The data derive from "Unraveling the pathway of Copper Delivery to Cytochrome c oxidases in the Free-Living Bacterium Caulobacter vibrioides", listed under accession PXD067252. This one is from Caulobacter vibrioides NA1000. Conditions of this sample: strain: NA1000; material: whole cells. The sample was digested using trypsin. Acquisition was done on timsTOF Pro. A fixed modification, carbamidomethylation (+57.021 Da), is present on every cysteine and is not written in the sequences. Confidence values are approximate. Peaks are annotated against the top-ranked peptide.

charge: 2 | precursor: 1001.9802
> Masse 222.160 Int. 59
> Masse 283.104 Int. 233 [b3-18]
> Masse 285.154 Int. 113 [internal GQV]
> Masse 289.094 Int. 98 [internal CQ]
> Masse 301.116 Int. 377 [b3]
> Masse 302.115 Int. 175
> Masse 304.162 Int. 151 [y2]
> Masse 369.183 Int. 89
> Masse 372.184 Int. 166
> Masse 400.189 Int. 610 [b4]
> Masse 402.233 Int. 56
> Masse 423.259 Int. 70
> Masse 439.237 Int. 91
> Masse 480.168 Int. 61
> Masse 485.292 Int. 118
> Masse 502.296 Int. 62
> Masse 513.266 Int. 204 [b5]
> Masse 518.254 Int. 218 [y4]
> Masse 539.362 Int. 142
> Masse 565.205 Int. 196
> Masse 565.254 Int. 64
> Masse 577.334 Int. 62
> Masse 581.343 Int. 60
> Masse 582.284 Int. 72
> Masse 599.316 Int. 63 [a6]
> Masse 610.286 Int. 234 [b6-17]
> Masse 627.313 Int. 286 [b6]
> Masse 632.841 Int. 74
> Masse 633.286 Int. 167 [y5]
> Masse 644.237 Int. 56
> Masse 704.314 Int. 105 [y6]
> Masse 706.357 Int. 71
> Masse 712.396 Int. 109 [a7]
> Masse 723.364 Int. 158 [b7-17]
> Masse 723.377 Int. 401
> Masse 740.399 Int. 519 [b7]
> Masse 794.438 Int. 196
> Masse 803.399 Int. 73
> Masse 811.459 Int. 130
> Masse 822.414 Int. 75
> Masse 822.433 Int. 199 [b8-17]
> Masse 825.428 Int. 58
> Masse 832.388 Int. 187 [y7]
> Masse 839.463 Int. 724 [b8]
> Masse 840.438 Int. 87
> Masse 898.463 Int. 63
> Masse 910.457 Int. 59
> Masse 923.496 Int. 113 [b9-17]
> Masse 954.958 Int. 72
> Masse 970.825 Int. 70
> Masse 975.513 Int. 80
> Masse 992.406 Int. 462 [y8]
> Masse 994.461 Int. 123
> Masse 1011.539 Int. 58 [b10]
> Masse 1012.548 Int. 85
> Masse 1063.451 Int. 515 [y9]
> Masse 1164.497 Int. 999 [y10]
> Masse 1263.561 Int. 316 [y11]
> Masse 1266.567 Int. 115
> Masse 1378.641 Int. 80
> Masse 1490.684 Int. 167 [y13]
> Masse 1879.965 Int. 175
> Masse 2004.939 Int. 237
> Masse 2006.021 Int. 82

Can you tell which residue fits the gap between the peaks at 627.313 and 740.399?
The two peaks differ by 113.086; this matches leucine or isoleucine (L/I), residue mass 113.084.

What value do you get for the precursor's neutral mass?
With 1.00728 as the proton mass, (m/z − 1.00728) × 2 = 2001.946 Da.

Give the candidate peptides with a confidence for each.
DGQVLNLVTACQADDVER (confidence 0.99)

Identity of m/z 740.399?
The annotation at m/z 740.399 is b7, which stands for the first 7 residues (DGQVLNL), charge 1+.

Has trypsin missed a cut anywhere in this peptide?
Zero.